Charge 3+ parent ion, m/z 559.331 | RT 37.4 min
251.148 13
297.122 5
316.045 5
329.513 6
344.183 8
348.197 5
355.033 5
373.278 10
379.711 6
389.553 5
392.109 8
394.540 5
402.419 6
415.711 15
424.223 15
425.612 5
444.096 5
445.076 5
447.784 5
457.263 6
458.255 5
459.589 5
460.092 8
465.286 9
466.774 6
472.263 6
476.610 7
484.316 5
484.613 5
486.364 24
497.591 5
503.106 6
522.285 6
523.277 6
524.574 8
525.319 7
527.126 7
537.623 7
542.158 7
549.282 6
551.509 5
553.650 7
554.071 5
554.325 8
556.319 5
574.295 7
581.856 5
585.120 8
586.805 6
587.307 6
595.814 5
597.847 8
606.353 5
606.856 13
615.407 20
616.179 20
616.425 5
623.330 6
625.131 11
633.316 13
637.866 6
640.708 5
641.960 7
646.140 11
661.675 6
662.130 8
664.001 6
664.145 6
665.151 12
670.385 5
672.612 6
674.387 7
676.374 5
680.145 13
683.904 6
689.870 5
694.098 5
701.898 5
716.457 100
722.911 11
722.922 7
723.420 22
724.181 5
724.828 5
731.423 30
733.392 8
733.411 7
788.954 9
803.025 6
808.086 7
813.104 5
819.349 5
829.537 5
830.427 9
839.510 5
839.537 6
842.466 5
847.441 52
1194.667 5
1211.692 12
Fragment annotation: 251.148 is int. LH, 344.183 is int. ITE, 373.278 is y3+, 415.711 is b8-NH3++, 424.223 is b8++, 457.263 is int. ITEL, 465.286 is b4+, 486.364 is y4+, 522.285 is b10-H2O++, 553.650 is p-NH3+++, 586.805 is b11-H2O++, 587.307 is b11-NH3++, 595.814 is b11++, 597.847 is y11-NH3++, 606.353 is y11++, 615.407 is y5+, 676.374 is b6+, 716.457 is y6+, 722.911 is y13-NH3++, 731.423 is y13++, 733.392 is b7+, 829.537 is y7+, 830.427 is b8-NH3+, 847.441 is b8+, 1194.667 is y11-NH3+, 1211.692 is y11+
Possible sequences:
1. TILHPNGNITELLLK [secure]
Elemental formula: C76H130N20O22; Cleavages seen: 9 of 14; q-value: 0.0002; Residues whose order the peaks leave open: T1-I2, L3-H4, P5-N6, L13-K15

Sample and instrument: The sample was obtained from Mus musculus. Which protease was used? None; the peptides were measured undigested. The spectra were recorded on timsTOF HT.